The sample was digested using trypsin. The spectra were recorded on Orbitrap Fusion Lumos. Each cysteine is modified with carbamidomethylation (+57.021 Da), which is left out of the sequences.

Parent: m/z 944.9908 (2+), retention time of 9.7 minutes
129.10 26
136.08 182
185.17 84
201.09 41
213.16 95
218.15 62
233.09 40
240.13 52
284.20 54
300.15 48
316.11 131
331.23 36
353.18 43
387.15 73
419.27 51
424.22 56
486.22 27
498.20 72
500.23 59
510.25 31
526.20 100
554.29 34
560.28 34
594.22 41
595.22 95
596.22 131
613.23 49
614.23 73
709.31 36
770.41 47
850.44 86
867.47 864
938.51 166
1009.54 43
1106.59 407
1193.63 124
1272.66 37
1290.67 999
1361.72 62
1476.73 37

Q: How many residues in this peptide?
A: 20 amino acid residues.

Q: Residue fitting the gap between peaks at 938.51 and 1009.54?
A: They sit 71.03 apart, and that matches alanine (A) (residue mass 71.04).

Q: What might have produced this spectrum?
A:
* LVAEDAPSPAAPPLSSGGPR - very high, 99%

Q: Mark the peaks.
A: a(2) (185.17), int AE (201.09), b(2) (213.16), int PAA (240.13), b(3) (284.20), int VAE (300.15), int AED (316.11), int APSP (353.18), int AEDA (387.15), int PSPAA (424.22), b(5)-H2O (510.25), y(6) (560.28), y(8) (770.41), y(9)-NH3 (850.44), y(9) (867.47), y(10) (938.51), y(11) (1009.54), y(12) (1106.59), y(13) (1193.63), y(14)-H2O (1272.66), y(14) (1290.67), y(15) (1361.72), y(16) (1476.73)